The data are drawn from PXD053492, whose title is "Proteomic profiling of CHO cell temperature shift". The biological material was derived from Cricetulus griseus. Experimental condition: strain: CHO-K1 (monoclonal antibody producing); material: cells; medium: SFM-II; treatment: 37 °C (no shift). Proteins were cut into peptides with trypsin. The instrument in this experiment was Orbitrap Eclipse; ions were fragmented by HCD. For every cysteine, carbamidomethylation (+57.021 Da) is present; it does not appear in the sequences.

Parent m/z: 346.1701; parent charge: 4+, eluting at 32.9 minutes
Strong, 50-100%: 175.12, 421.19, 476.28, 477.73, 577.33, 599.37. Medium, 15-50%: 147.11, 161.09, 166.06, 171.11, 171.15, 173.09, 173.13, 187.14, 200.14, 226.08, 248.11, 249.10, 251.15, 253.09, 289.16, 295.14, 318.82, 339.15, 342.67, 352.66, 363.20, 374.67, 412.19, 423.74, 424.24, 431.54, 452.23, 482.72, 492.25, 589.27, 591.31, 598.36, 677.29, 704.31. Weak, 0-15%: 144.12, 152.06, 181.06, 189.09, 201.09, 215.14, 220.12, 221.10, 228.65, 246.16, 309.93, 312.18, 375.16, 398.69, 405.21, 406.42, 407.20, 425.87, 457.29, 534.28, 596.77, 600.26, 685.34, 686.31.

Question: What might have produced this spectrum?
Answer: AENLLHDHYGGR (0.99)

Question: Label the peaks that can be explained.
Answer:
173.09: a2+
175.12: y1+
201.09: b2+
289.16: y3+
295.14: y5++
318.82: y8+++
352.66: y6++
412.19: y7-H2O++
421.19: y7++
452.23: y4+
477.73: y8++
534.28: y9++
589.27: y5+
704.31: y6+

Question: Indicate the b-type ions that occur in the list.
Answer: b2.

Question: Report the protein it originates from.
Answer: GDP-fucose protein O-fucosyltransferase 2 (Pofut2, A0A8C2MWH8), residues 220 to 231.

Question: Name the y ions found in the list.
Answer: y1, y3, y4, y5, y6, y7, y8 and y9.